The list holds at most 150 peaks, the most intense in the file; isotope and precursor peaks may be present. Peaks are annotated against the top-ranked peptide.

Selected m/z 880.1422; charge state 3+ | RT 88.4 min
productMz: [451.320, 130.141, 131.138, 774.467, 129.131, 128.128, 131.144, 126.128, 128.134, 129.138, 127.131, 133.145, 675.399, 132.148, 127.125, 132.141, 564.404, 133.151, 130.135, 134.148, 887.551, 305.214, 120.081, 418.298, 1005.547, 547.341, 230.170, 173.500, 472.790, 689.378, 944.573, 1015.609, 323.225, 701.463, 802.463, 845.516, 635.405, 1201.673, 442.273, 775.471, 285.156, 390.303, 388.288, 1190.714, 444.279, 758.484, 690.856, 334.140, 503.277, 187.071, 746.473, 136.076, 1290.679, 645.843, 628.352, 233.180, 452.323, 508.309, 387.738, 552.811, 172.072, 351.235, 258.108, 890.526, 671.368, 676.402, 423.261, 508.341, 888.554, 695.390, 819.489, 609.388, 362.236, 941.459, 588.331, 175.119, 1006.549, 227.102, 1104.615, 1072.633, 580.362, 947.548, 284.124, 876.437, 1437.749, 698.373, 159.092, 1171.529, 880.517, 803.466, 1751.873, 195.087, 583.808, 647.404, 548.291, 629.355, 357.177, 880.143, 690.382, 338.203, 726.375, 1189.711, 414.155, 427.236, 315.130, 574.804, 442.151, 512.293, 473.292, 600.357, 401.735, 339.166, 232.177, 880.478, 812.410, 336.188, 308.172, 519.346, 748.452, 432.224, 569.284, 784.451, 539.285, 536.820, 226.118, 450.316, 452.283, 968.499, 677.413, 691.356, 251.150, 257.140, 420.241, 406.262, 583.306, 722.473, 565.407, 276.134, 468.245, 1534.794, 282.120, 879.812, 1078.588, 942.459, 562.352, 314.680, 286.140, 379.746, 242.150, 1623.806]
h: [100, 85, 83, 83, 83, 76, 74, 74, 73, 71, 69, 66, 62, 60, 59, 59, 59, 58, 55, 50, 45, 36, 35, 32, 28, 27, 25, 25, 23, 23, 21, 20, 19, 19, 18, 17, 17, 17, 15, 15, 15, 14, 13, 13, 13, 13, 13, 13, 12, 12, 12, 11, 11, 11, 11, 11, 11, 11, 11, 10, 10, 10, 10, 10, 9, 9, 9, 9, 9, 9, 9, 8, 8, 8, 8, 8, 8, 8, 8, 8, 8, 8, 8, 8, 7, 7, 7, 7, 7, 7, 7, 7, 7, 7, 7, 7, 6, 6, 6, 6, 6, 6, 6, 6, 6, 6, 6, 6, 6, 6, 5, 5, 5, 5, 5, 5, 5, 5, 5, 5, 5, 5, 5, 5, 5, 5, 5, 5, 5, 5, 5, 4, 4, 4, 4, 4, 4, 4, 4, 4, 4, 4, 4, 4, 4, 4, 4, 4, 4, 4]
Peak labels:
120.081: immonium F
126.128: tag reporter
127.125: tag reporter
127.131: tag reporter
128.128: tag reporter
128.134: tag reporter
129.131: tag reporter
129.138: tag reporter
130.135: tag reporter
130.141: tag reporter
131.138: tag reporter
131.144: tag reporter
132.141: tag reporter
132.148: tag reporter
133.145: tag reporter
133.151: tag reporter
134.148: tag reporter
187.071: int GE
195.087: int GH
242.150: int IGA
251.150: int HL
258.108: int EQ
282.120: int SGH
286.140: int GEV
305.214: tag ion
308.172: int GHL
315.130: int GAGE
334.140: int GEF
339.166: int EQV-H2O
351.235: y3++
357.177: int EQV
379.746: y4++
390.303: a1
418.298: b1
423.261: y5++
442.151: int C[Carbamidomethyl]SGH
451.320: y1
452.323: y1 isotope
503.277: y6++
519.346: a2
547.341: b2
552.811: y7++
564.404: y2
565.407: y2 isotope
645.843: y9++
647.404: a3
675.399: b3
676.402: b3 isotope
701.463: y3
746.473: a4
758.484: y4
774.467: b4
775.471: b4 isotope
812.410: y12++
845.516: y5
876.437: y14++
880.143: p+++
880.478: p+++ isotope
887.551: b5
888.554: b5 isotope
944.573: b6
1005.547: y6
1006.549: y6 isotope
1015.609: b7
1072.633: b8
1104.615: y7
1201.673: b9
1290.679: y9
1437.749: y10
1534.794: b12
1623.806: y12
1751.873: y14
Rank 1: [TMTpro]-IEQVIGAGEFGEVC[Carbamidomethyl]SGHLK[TMTpro] (confidence 99%)
Modified residues: a TMTpro tag on the N-terminus, carbamidomethylation on C14 and a TMTpro tag on K19 | Calculated mass: 2637.4082 Da | Explained intensity: 76% | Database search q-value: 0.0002 | Organism: Rattus norvegicus | Neutral mass: 2637.405 Da
Likely co-fragmented peptide: [TMTpro]-GPETLFAGYNLNDNEWHTVR [z=3] - y1 175.119, y4 512.293, b3 588.331, b4 689.378, y5 698.373, b5 802.463, y7 941.459

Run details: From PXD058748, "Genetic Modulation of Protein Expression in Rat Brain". The specimen is from Rattus norvegicus. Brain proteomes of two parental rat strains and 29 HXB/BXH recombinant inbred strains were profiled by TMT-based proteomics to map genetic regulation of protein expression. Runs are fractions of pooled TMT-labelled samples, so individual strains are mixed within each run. Sample conditions: material: whole brain. The digest was prepared with trypsin. Data were collected with HCD fragmentation on Orbitrap Fusion.